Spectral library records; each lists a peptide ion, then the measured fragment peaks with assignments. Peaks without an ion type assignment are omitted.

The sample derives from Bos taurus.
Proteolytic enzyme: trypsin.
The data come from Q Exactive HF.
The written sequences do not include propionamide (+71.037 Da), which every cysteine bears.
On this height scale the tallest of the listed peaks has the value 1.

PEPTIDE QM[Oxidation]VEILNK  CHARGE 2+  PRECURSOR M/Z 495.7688
72.081;0.754 immonium V, 84.045;0.161 immonium E-H2O, 84.081;0.352 immonium K-NH3, 86.097;0.841 immonium L/I, 87.056;0.088 immonium N,
101.072;0.186 a1, 102.055;0.194 immonium E, 129.103;1.000 y1-H2O, 130.086;0.202 y1-NH3, 147.113;0.528 y1,
201.124;0.033 int VE-CO, 212.102;0.039 b2-CH4SO, 228.134;0.152 int LN, 229.118;0.208 int VE, 243.144;0.053 y2-H2O,
244.130;0.218 y2-NH3, 258.091;0.099 b2-H2O, 259.075;0.822 b2-NH3, 261.156;0.667 y2, 276.101;0.119 b2,
341.222;0.037 int ILN, 342.203;0.116 int VEI, 357.161;0.041 b3-H2O, 357.214;0.056 y3-NH3, 358.142;0.343 b3-NH3,
374.241;0.479 y3, 486.199;0.130 b4-H2O, 486.763;0.738 prec-H2O^2, 487.186;0.293 b4-NH3, 487.331;0.279 y4,
598.357;0.076 y5-H2O, 616.370;0.289 y5, 712.373;0.233 b6-H2O, 715.433;0.376 y6, 826.421;0.059 b7-H2O
Confidence: 99%